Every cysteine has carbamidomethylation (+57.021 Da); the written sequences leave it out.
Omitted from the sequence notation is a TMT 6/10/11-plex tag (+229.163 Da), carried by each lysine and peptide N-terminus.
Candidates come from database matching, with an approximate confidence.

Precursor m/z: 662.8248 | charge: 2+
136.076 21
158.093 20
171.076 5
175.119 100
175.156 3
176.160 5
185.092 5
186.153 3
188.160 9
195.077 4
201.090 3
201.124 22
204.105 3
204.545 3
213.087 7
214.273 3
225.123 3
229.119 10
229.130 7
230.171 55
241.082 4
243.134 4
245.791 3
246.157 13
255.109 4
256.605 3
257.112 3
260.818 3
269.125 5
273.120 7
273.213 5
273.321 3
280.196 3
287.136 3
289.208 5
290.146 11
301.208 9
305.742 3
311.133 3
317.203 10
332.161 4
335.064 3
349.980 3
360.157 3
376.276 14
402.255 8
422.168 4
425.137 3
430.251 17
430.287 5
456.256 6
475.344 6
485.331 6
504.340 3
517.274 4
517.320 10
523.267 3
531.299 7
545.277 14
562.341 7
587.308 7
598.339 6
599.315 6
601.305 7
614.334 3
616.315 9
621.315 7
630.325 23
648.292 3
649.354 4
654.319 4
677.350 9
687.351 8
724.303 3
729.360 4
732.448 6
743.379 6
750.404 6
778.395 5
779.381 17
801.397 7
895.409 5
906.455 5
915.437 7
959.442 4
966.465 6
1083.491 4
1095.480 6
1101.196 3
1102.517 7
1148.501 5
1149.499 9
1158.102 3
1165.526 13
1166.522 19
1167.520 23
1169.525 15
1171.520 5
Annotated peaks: 158.093 y1-NH3; 175.119 y1; 230.171 tag ion; 273.120 y2-NH3; 289.208 a1; 290.146 y2; 317.203 b1; 430.287 b2; 517.320 b3; 648.292 y5; 649.354 a4; 677.350 b4; 750.404 a5; 778.395 b5; 906.455 b6
Best hit: SLSCTQEDR [high, 99%]
PTMs: only the fixed ones; Mass error: +4.4 ppm; Share of listed intensity explained: 31%; Backbone bonds with an ion: 8 of 8; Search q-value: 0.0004; Source protein: Sodium/hydrogen exchanger 7 (Slc9a7, Q8BLV3); Protein positions: 129-137; Measured neutral mass: 1323.635 Da

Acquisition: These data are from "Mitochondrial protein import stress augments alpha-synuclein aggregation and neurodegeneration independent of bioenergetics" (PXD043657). Sample from Mus musculus. Proteins were proteolysed with trypsin. Spectra from Orbitrap Fusion Lumos.